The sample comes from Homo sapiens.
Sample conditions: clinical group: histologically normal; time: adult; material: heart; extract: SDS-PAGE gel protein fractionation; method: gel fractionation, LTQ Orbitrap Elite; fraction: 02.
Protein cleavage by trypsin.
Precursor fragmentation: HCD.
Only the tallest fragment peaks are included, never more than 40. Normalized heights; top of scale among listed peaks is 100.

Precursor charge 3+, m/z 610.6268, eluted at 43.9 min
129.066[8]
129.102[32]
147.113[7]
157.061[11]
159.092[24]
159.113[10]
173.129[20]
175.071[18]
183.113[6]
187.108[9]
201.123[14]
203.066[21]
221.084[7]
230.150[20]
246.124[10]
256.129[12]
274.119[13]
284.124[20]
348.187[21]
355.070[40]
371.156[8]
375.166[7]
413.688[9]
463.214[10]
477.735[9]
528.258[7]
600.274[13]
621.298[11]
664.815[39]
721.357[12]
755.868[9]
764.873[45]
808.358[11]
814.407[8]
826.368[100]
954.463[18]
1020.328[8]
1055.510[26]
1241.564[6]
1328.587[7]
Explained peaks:
147.113 y1
348.187 y4
463.214 y5
600.274 y6
826.368 y8
413.688 y8++
954.463 y9
477.735 y9++
1055.510 y10
528.258 y10++
621.298 y11++
664.815 y12++
721.357 y13++
764.873 y14++
814.407 y15++
203.066 b2
129.102 y1-H2O
808.358 y8-H2O
755.868 y14-H2O++
284.124 b3-H2O
371.156 b4-H2O
175.071 a2
159.113 internal-SV-CO
173.129 internal-SL-CO
183.113 internal-SL-H2O
187.108 internal-SV
201.123 internal-SL
230.150 internal-TK
246.124 internal-SW-CO
274.119 internal-SW
375.166 internal-SWT
159.092 immonium W
Best match: N[Deamidated]SVSLSWTKPEHDGGSK - 99%
PTMs: deamidation on N1 | Formula: C78H120N22O29 | Monoisotopic mass: 1828.8592 Da | Mass error: -0.3 ppm | Matched intensity: 86% | Species: Homo sapiens | Stretches of unproven order: N1-S2, P10-E11, G14-S16